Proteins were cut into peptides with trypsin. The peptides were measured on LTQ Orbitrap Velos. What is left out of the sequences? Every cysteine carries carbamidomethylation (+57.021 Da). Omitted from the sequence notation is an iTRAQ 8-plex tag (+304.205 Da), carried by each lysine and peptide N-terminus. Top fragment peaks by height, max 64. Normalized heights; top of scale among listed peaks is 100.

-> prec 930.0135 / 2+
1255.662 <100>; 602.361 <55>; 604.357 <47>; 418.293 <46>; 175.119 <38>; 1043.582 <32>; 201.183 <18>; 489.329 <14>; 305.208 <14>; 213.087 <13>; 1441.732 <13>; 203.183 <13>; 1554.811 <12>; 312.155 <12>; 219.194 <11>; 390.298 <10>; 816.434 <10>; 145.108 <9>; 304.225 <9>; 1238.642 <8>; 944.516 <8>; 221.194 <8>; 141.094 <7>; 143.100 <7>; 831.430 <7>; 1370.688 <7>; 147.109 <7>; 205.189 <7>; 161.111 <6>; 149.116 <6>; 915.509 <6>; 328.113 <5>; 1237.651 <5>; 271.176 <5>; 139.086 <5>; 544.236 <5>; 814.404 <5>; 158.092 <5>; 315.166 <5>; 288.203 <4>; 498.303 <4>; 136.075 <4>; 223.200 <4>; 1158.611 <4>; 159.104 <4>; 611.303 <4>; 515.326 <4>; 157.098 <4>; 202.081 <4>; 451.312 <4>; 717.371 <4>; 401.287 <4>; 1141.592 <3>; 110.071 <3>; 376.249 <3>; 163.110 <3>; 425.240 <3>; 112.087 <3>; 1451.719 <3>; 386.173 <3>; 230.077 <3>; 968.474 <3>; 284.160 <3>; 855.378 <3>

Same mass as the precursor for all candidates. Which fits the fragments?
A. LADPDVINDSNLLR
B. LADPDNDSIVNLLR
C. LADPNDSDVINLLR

LADPDVINDSNLLR, labeled A. Match counts for b and y ions: 17 for A, 13 for B and 11 for C.

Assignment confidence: very strong
Labelled peaks:
mz,ion
112.087,immonium R-NH3
158.092,y1-NH3
175.119,y1
202.081,int. SN
213.087,int. DP
230.077,int. ND
271.176,y2-NH3
288.203,y2
312.155,int. PDV
315.166,int. SNL
328.113,int. DPD
390.298,a1
401.287,y3
418.293,b1
425.240,int. PDVI
489.329,b2
498.303,y4-NH3
515.326,y4
602.361,y5
604.357,b3
814.404,y7-NH3
816.434,b5
831.430,y7
915.509,b6
944.516,y8
1043.582,y9
1141.592,y10-NH3
1158.611,y10
1237.651,y11-H2O
1238.642,y11-NH3
1255.662,y11
1370.688,y12
1441.732,y13